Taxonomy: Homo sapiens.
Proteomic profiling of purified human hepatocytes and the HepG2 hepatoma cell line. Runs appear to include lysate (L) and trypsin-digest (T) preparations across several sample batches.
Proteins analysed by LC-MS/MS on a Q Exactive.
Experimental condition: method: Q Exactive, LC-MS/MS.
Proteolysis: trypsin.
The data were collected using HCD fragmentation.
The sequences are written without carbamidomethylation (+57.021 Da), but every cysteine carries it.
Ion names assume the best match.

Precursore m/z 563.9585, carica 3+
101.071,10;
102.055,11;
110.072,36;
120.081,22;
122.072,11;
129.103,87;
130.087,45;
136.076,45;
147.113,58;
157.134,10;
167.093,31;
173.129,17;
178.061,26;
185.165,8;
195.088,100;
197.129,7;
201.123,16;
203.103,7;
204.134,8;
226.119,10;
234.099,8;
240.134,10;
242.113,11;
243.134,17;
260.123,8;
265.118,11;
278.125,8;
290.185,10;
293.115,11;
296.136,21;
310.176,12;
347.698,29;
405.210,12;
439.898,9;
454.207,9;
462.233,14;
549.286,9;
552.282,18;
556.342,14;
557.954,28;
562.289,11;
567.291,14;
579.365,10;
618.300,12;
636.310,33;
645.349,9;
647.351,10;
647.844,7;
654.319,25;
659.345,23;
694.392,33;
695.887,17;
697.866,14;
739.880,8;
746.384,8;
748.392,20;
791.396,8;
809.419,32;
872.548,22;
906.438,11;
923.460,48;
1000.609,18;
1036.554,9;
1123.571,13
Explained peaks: 147.113 [y1] | 310.176 [y2] | 579.365 [y4] | 290.185 [y4^2+] | 694.392 [y5] | 347.698 [y5^2+] | 809.419 [y6] | 405.210 [y6^2+] | 923.460 [y7] | 462.233 [y7^2+] | 1036.554 [y8] | 1123.571 [y9] | 562.289 [y9^2+] | 647.351 [y11^2+] | 697.866 [y12^2+] | 748.392 [y13^2+] | 195.088 [b2] | 296.136 [b3] | 454.207 [b5] | 567.291 [b6] | 654.319 [b7] | 129.103 [y1-H2O] | 130.087 [y1-NH3] | 791.396 [y6-H2O] | 906.438 [y7-NH3] | 739.880 [y13-NH3^2+] | 278.125 [b3-H2O] | 549.286 [b6-H2O] | 636.310 [b7-H2O] | 167.093 [a2] | 557.954 [parent-H2O^3+] | 173.129 [internal-LS-CO] | 201.123 [internal-LS] | 203.103 [internal-TT] | 242.113 [internal-TTG-H2O] | 260.123 [internal-TTG] | 110.072 [Imm-H] | 136.076 [Imm-Y]
Peptide call: GHTTGLSLNN(deam)DRLYK
Probability: 99%
Precursor error: +3.2 ppm | Bond coverage: 12 of 14 | Protein's organism: Homo sapiens | Precursor neutral mass: 1688.854 Da | Order not shown by the fragments: G1-H2, R12-L13